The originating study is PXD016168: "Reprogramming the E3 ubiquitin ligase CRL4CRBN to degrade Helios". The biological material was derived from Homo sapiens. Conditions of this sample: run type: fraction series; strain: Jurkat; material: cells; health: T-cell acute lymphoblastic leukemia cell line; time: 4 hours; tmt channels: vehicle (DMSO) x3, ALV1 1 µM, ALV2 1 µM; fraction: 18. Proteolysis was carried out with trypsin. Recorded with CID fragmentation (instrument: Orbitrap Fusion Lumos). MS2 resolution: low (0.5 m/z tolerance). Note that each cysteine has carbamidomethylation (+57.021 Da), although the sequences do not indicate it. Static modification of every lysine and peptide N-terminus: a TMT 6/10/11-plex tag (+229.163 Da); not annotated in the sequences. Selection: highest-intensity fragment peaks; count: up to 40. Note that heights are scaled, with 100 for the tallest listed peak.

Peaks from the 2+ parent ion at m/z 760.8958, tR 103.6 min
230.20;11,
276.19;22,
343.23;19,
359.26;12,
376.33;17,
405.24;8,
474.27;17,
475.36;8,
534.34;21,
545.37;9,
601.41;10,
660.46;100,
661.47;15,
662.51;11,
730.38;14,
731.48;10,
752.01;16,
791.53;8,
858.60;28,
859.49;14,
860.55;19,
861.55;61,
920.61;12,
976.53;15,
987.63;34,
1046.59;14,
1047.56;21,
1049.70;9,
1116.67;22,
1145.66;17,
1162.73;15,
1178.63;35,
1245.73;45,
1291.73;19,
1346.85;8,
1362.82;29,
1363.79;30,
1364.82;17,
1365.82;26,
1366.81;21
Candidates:
- LMADVVEEETR: 99%
Modifications: only the fixed ones | Chemical formula: C61[13C]4H110N15[15N]O23S | Intensity explained: 61% | Backbone bonds with an ion: 9 of 10 | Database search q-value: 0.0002 | Order not shown by the fragments: none
Annotation:
230.20;11 (?),
276.19;22 (y2),
343.23;19 (b1),
359.26;12 (?),
376.33;17 (?),
405.24;8 (y3),
474.27;17 (b2),
475.36;8 (?),
534.34;21 (y4),
545.37;9 (b3),
601.41;10 (?),
660.46;100 (b4),
661.47;15 (b4 iso1),
662.51;11 (?),
730.38;14 (?),
731.48;10 (?),
752.01;16 (prec-H2O^2),
791.53;8 (?),
858.60;28 (b6),
859.49;14 (b6 iso1),
860.55;19 (?),
861.55;61 (y7),
920.61;12 (?),
976.53;15 (y8),
987.63;34 (b7),
1046.59;14 (?),
1047.56;21 (y9),
1049.70;9 (?),
1116.67;22 (b8),
1145.66;17 (?),
1162.73;15 (?),
1178.63;35 (y10),
1245.73;45 (b9),
1291.73;19 (?),
1346.85;8 (b10),
1362.82;29 (?),
1363.79;30 (?),
1364.82;17 (?),
1365.82;26 (?),
1366.81;21 (?)